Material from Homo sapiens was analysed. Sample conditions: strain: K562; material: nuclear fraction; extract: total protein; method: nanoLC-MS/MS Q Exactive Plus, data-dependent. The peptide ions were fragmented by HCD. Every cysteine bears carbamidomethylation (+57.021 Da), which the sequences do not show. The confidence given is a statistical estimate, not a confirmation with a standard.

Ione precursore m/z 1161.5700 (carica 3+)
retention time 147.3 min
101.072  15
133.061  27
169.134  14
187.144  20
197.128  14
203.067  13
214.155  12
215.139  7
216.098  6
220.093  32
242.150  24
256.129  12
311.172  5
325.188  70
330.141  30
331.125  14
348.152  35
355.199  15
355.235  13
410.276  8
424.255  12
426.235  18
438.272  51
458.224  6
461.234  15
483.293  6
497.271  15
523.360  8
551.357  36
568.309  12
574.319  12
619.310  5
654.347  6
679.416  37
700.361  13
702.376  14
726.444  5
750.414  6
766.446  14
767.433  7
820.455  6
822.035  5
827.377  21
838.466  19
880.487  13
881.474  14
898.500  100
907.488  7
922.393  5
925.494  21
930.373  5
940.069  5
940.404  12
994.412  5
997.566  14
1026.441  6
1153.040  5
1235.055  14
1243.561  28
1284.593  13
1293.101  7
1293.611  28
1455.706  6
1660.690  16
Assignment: TLENPVLASPPKEDEDGASEENYVPVQLLQSN (very likely)
Calculated monoisotopic mass: 3481.6737 Da
Share of listed intensity explained: 78%
Source protein: Transient receptor potential cation channel subfamily V member 2 (TRPV2, Q9Y5S1)
Protein positions: 733-764
Taxon: Homo sapiens
Labelled peaks: 133.061: y1 +N, 220.093: y2 +S, 348.152: y3 +Q, 461.234: y4 +L, 574.319: y5 +L, 702.376: y6 +Q, 898.500: y8 +PV, 997.566: y9 +V, 215.139: b2 +TL, 458.224: b4 +EN, 654.347: b6 +PV, 767.433: b7 +L, 838.466: b8 +A, 925.494: b9 +S, 1243.561: b23++, 1293.101: b24++ +V, 203.067: y2-NH3, 330.141: y3-H2O, 331.125: y3-NH3, 880.487: y8-H2O, 881.474: y8-NH3, 1455.706: y27-H2O++, 197.128: b2-H2O, 820.455: b8-H2O, 907.488: b9-H2O, 1235.055: b23-NH3++, 1284.593: b24-NH3++, 187.144: a2, 214.155: internal QL-CO, 216.098: internal QS, 242.150: internal QL, 256.129: internal ASP, 311.172: internal NPV, 325.188: internal PVQ, 355.199: internal PKE, 355.235: internal QLL, 424.255: internal NPVL, 438.272: internal PVQL, 483.293: internal QLLQ, 551.357: internal PVQLL, 679.416: internal PVQLLQ, 101.072: Imm-Q